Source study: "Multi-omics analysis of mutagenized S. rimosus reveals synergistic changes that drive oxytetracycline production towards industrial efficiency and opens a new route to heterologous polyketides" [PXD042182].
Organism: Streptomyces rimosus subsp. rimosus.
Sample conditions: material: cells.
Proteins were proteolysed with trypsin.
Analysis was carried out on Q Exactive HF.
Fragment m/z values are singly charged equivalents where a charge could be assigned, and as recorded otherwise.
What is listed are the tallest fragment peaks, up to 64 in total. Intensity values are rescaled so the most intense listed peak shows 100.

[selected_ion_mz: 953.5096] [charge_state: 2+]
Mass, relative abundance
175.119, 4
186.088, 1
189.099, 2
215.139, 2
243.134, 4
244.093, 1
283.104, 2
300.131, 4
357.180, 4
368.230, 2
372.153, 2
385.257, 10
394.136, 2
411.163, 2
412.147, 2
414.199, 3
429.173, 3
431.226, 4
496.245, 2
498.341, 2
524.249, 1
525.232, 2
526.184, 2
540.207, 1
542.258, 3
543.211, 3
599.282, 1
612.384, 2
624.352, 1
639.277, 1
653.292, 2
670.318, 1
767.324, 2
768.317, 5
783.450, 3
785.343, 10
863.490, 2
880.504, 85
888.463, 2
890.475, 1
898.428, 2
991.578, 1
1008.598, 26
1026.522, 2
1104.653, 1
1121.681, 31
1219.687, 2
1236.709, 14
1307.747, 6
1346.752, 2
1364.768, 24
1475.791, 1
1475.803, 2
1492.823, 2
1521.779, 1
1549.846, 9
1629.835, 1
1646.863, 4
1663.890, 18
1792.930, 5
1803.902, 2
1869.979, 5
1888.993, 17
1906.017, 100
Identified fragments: 175.12 -> y1 +R; 385.26 -> y3 +PL; 498.34 -> y4 +L; 612.38 -> y5 +N; 783.45 -> y7 +GN; 880.50 -> y8 +P; 1008.60 -> y9 +K; 1121.68 -> y10 +I; 1236.71 -> y11 +D; 1307.75 -> y12 +A; 1364.77 -> y13 +G; 1492.82 -> y14 +Q; 1549.85 -> y15 +G; 1663.89 -> y16 +N; 1792.93 -> y17 +E; 243.13 -> b2 +IE; 357.18 -> b3 +N; 414.20 -> b4 +G; 542.26 -> b5 +Q; 599.28 -> b6 +G; 670.32 -> b7 +A; 785.34 -> b8 +D; 898.43 -> b9 +I; 1026.52 -> b10 +K; 1521.78 -> b15; 368.23 -> y3-NH3; 991.58 -> y9-NH3; 1104.65 -> y10-NH3; 1219.69 -> y11-NH3; 1346.75 -> y13-H2O; 1475.79 -> y14-NH3; 1646.86 -> y16-NH3; 888.46 -> y17-NH3++; 524.25 -> b5-H2O; 525.23 -> b5-NH3; 653.29 -> b7-NH3; 768.32 -> b8-NH3; 215.14 -> a2; 1906.02 -> parent; 186.09 -> internal GQ; 244.09 -> internal EN; 300.13 -> internal NGQ; 372.15 -> internal QGAD; 429.17 -> internal ENGQ
Interpretation: IENGQGADIKPGNNLPLR
P(correct): 99%
Theoretical neutral mass: 1905.0068 Da
Error: -1.1 ppm
From protein: Large ribosomal subunit protein uL2 (rplB, A0ABY3Z3Q2)
Stretches of unproven order: G12-N13, P16-L17